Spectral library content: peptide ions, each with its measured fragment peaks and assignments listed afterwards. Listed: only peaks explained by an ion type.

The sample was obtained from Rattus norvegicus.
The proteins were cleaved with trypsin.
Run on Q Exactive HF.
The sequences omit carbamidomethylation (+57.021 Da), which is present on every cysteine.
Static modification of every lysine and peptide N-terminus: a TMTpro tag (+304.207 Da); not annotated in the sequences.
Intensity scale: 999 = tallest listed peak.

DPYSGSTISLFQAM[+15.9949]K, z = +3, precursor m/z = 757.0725
120.081 389 immonium F
136.076 178 immonium Y
276.134 173 internal-FQ
305.214 110 whole tag
420.241 648 b1
451.320 625 y1
517.294 209 b2
534.357 421 y2-CH4SO
598.355 477 y2
605.394 618 y3-CH4SO
652.363 116 a3
669.393 699 y3
680.358 757 b3
733.453 270 y4-CH4SO
749.379 205 b4-H2O
767.390 433 b4
779.440 163 y4-H2O
780.424 151 y4-NH3
797.451 331 y4
806.400 339 b5-H2O
824.411 490 b5
880.521 300 y5-CH4SO
893.432 476 b6-H2O
911.443 491 b6
944.519 291 y5
994.480 999 b7-H2O
1012.491 544 b7
1080.638 102 y7-CH4SO
1107.565 213 b8-H2O
1125.575 175 b8
1194.597 630 b9-H2O
1212.607 366 b9
1307.681 120 b10-H2O
Confidence: 0.99

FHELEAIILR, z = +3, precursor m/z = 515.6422
110.071 999 immonium H
120.081 108 immonium F
158.092 42 y1-NH3
175.119 245 y1
199.180 44 internal-II-CO
215.139 67 internal-EL-CO
227.175 42 internal-II
243.134 47 internal-EL
271.176 100 y2-NH3
288.203 73 y2
305.214 78 whole tag
314.171 120 internal-LEA
384.260 49 y3-NH3
401.287 127 y3
424.288 148 a1
427.254 65 internal-LEAI
452.283 903 b1
561.347 404 a2
585.408 461 y5
589.341 895 b2
690.389 182 a3
696.441 86 y6-H2O
714.451 651 y6
718.384 759 b3
803.474 51 a4
827.535 554 y7
831.468 128 b4
938.567 84 y8-H2O
956.577 326 y8
960.511 167 b5
1031.548 139 b6
1093.636 117 y9
Confidence: 0.99

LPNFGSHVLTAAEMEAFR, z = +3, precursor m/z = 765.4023
110.071 760 immonium H
120.081 148 immonium F
175.119 93 y1
209.140 45 internal-HV-CO
237.135 40 internal-HV
390.304 44 a1
393.225 69 y3
418.298 338 b1
629.394 198 b3
653.307 102 y5
776.463 106 b4
782.350 72 y6
833.484 190 b5
853.386 181 y7
892.521 79 a6
902.505 200 b6-H2O
920.516 581 b6
924.424 262 y8
1025.472 567 y9
1029.580 377 a7
1039.564 233 b7-H2O
1057.575 485 b7
1120.545 50 y10-H2O
1128.648 89 a8
1138.556 999 y10
1156.643 199 b8
1237.625 416 y11
1269.728 78 b9
1352.764 82 b10-H2O
1374.684 91 y12
1461.716 35 y13
1518.738 63 y14
1641.891 47 b13
1876.900 209 y17
Confidence: 0.99